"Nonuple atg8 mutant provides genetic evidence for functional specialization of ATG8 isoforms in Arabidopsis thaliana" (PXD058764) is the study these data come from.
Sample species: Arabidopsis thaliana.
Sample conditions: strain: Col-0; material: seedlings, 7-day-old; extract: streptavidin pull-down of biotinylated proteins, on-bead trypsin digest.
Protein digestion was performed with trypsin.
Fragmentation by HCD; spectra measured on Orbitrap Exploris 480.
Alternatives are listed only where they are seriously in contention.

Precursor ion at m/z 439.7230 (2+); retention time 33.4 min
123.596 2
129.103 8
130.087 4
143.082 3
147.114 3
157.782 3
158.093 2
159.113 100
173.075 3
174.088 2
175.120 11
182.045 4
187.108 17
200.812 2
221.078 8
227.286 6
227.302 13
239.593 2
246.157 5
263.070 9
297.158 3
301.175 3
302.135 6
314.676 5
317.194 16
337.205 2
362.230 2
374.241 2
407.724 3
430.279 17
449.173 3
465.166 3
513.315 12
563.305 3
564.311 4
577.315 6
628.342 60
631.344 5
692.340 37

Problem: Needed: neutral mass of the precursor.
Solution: Computed: 877.431 Da. Method: (m/z − 1.00728) × 2.

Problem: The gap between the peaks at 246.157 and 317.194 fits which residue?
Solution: Between the peaks lies a gap of 71.037, matching alanine (A), for which the residue mass is 71.037.

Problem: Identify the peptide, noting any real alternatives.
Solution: SVDM[Oxidation]IAAR
How sure: 99%
Could also be: -

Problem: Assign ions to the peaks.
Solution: 159.113: a2 | 628.342: y6-CH4SO | 692.340: y6 | 430.279: y4 | 187.108: b2 | 317.194: y3 | 513.315: y5-CH4SO | 175.120: y1 | 263.070: internal DM[Oxidation] | 577.315: y5 | 302.135: b3 | 246.157: y2 | 407.724: precursor-CH4SO²⁺ | 143.082: internal AA | 449.173: b4 | 158.093: y1-NH3

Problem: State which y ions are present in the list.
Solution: y1, y2, y3, y4, y5 and y6.

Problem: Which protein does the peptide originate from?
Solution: Phragmoplastin DRP1B (DRP1B, Q84XF3), residues 251 to 258; the same sequence is also encoded elsewhere (other genes: 2).

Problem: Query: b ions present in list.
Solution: b2, b3 and b4.

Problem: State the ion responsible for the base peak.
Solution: m/z 159.113 is identified as a2, representing the first 2 residues (SV), charge 1+, minus CO.